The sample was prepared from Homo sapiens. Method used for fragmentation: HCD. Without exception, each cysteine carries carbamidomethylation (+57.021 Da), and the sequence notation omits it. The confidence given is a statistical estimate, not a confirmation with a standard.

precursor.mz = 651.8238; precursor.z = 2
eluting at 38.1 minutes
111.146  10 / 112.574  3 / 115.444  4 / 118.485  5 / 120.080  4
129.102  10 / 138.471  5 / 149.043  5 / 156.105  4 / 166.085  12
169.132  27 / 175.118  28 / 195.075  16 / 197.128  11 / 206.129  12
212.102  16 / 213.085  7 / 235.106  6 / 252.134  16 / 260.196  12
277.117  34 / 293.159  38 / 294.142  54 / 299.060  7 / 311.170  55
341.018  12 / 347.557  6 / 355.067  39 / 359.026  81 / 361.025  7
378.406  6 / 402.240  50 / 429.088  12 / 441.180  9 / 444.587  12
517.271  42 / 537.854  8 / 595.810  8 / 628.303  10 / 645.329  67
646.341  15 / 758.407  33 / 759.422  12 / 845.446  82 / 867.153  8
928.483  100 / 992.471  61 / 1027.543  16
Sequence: NPVM[Oxidation]SLQDQVR
Match confidence: 0.99
Modified residues: oxidation on M4 | Elemental formula: C53H91N17O19S | Mass error: -5.2 ppm | Bond coverage: 8 of 10 | Protein: Heparan sulfate 2-O-sulfotransferase 1 (HS2ST1, Q7LGA3) | Organism: Homo sapiens | Order taken from the database: N1-P2, Q9-V10
Annotation: 175.118 = y1 | 402.240 = y3 | 517.271 = y4 | 645.329 = y5 | 758.407 = y6 | 845.446 = y7 | 992.471 = y8 | 212.102 = b2 | 311.170 = b3 | 628.303 = y5-NH3 | 928.483 = y8-CH4SO | 1027.543 = y9-CH4SO | 195.075 = b2-NH3 | 293.159 = b3-H2O | 294.142 = b3-NH3 | 441.180 = b4-NH3 | 169.132 = int PV-CO | 197.128 = int PV